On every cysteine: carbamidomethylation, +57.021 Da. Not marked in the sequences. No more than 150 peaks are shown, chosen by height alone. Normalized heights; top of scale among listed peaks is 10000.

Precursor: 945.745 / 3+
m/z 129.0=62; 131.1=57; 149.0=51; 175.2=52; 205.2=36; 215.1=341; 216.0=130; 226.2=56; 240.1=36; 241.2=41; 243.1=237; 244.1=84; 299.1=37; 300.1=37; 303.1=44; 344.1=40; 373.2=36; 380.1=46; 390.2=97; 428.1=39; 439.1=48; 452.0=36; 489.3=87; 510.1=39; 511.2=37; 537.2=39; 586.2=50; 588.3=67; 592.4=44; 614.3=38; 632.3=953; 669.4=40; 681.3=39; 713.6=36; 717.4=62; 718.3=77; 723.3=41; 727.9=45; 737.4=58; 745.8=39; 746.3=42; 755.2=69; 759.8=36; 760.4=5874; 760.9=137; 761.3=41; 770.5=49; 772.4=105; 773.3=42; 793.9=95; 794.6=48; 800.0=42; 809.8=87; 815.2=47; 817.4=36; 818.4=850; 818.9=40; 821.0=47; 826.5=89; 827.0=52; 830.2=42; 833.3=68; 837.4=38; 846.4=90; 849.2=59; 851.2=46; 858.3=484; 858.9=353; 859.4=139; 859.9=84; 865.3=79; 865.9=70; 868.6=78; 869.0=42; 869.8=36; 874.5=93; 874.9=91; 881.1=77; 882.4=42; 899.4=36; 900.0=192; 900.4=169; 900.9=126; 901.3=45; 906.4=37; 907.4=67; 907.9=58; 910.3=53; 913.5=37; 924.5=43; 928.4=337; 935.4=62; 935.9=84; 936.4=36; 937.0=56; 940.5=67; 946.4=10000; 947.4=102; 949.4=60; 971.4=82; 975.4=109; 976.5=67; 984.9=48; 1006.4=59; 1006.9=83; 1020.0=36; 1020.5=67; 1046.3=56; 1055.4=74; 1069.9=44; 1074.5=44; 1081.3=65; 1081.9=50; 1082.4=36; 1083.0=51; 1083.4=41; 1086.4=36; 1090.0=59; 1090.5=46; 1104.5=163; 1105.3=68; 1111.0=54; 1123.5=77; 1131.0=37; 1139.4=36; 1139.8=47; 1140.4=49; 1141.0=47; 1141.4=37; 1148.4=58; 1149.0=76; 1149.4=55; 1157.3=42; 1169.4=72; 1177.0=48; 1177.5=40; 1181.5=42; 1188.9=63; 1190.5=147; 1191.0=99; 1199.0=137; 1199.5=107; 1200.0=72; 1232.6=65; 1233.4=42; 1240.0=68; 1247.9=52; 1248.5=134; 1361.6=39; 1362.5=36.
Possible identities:
1) LETGGTS(+79.97)AAAT(+79.97)PKEEKEEEEVVSQR [70%]
2) LET(+79.97)GGTSAAAT(+79.97)PKEEKEEEEVVSQR [20%]
3) LETGGT(+79.97)SAAAT(+79.97)PKEEKEEEEVVSQR [10%]
Precursor neutral mass: 2834.213 Da
Fragment ions, assuming the first: [(215.1, "a2"), (243.1, "b2"), (760.9, "y20-H3PO4^3"), (858.3, "y14^2"), (900.0, "y15-H3PO4^2"), (1104.5, "y9"), (1105.3, "y9 13C"), (1248.5, "y23-H3PO4^2")]

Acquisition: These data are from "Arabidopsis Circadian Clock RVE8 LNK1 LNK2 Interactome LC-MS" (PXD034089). The sample was taken from Arabidopsis thaliana. Affinity purification-mass spectrometry was used to find time-of-day-specific protein interactors of the Arabidopsis circadian clock proteins RVE8, LNK1 and LNK2. HFC-tagged baits were purified from 10-day-old seedlings harvested at ZT5 and ZT9 under 12 h light:12 h dark cycles. YFP-COR27 and GFP-COR28 were also purified at ZT9. 5 g seedling tissue; anti-FLAG IP then His/NTA purification (HFC baits) or GFP-TRAP (COR27/28); on-bead trypsin digestion, C18 cleanup; 2 h gradient on 75 µm x 50 cm PepMap C18, Orbitrap Fusion Lumos DDA with HCD/ion trap MS2. Spectra from Orbitrap Fusion Lumos. Fragment masses are of low resolution, good to about 0.5 m/z.